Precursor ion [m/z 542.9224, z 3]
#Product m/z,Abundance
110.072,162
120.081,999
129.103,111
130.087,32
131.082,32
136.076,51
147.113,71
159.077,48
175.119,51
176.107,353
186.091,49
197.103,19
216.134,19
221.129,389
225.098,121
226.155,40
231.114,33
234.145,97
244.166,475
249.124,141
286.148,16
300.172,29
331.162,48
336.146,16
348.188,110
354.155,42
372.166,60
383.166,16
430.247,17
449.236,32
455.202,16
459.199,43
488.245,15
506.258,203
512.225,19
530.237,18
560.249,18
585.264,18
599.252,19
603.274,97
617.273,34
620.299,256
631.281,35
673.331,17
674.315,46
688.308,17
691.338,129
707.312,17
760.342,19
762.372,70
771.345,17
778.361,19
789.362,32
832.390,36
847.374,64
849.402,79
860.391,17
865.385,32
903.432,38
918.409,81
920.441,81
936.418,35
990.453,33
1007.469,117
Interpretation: FTFSHSASAANGTNSK [high, 99%]
Chemical formula: C69H103N21O25 | Calculated mass: 1625.7434 Da | Share of listed intensity explained: 75% | Bonds covered: 11 of 15 | Protein match: Serine/threonine-protein phosphatase 4 regulatory subunit 3B (PPP4R3B, Q5MIZ7) | Species: Homo sapiens | Order taken from the database: F1-T2, F3-S6
Peak identities: 110.07 [imm(H)], 120.08 [imm(F)], 129.10 [y1-H2O], 130.09 [y1-NH3], 131.08 [internal SA-CO], 147.11 [y1], 159.08 [internal SA], 197.10 [internal SH-CO], 216.13 [y2-H2O], 221.13 [a2], 225.10 [internal SH], 231.11 [b2-H2O], 234.15 [y2], 249.12 [b2], 331.16 [y3-NH3], 348.19 [y3], 354.16 [b6²⁺], 372.17 [internal FSH], 383.17 [internal SHSA], 449.24 [y4], 459.20 [internal FSHS], 488.25 [y5-H2O], 506.26 [y5], 603.27 [y6-NH3], 620.30 [y6], 631.28 [b13-H2O²⁺], 673.33 [y7-H2O], 674.32 [y7-NH3], 688.31 [b14-H2O²⁺], 691.34 [y7], 707.31 [b6], 760.34 [b7-H2O], 762.37 [y8], 778.36 [b7], 832.39 [y9-NH3], 847.37 [b8-H2O], 849.40 [y9], 865.39 [b8], 918.41 [b9-H2O], 920.44 [y10], 936.42 [b9], 990.45 [y11-NH3], 1007.47 [b10]

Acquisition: Origin (species): Homo sapiens. The sample: strain: HEK293T; material: cells; method: Q Exactive, data-dependent MS/MS. Digestion enzyme: trypsin. The technique used to fragment the peptides was HCD.